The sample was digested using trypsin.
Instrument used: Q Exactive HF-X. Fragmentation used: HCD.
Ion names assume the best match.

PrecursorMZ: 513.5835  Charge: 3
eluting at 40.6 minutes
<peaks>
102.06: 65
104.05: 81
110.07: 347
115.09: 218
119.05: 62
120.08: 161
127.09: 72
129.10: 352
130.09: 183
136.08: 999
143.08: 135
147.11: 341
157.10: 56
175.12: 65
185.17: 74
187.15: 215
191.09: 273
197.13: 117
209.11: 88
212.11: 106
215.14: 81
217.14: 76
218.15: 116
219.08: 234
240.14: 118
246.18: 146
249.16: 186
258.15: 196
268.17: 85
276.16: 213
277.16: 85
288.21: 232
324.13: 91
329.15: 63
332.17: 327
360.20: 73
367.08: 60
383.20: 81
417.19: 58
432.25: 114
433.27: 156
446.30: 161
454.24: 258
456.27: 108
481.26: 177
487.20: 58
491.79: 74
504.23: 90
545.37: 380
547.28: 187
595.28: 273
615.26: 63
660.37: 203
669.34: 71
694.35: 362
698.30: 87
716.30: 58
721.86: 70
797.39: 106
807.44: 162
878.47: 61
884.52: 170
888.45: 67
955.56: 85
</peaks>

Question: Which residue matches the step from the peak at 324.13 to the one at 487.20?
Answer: Spacing 163.07 -> tyrosine (Y), residue mass 163.06.

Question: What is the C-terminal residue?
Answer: Lysine, written K.

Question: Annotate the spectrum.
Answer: 147.11 is y1; 276.16 is y2; 432.25 is y4; 547.28 is y5; 660.37 is y6; 209.11 is b2; 324.13 is b3; 487.20 is b4; 615.26 is b5; 129.10 is y1-H2O; 130.09 is y1-NH3; 258.15 is y2-H2O; 454.24 is y8-NH3++; 698.30 is b6-H2O; 102.06 is imm E; 110.07 is imm H; 136.08 is imm Y

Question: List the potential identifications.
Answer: AHDYQTYLDGVEK
Match probability: 0.99
Close rivals: -
Probably mixed in: M[Oxidation]AIVGFDEK, 2+, precursor 513.26. Ions: 219.08 is b2; 332.17 is b3; 595.28 is y5; 694.35 is y6; 807.44 is y7; 878.47 is y8